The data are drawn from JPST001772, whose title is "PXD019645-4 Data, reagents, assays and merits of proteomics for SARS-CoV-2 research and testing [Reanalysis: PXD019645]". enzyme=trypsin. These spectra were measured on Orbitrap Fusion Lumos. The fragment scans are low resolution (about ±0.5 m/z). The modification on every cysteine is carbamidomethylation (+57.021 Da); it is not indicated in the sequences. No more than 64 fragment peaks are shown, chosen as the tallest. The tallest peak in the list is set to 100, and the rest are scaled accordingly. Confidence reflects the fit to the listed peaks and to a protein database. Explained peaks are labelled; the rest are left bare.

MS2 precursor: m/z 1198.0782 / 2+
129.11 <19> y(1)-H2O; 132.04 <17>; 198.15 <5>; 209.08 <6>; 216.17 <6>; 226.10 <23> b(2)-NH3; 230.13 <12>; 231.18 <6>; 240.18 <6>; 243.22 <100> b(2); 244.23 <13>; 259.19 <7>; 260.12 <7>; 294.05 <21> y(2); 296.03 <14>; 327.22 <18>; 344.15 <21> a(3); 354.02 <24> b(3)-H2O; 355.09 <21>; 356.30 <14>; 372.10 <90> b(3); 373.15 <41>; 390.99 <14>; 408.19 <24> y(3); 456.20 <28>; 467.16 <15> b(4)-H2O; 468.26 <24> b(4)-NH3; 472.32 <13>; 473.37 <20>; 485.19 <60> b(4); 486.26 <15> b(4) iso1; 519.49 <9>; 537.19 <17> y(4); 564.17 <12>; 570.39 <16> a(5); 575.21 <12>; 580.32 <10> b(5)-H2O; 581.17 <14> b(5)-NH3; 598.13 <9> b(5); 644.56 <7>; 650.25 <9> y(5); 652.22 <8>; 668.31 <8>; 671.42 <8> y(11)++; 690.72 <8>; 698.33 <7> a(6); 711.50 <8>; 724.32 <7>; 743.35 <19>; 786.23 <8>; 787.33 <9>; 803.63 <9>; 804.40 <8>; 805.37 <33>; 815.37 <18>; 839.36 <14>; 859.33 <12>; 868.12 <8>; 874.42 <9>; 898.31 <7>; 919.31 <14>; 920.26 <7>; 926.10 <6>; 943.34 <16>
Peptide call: NQELLQSQLTEKDSMIENM[+15.9949]K 99%
Theoretical neutral mass: 2394.1407 Da
Matched intensity: 49%
Backbone bonds with an ion: 9 of 19
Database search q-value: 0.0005
Observed mass: 2394.142 Da
Stretches of unproven order: N1-Q2, Q6-L9, T10-M15, M19-K20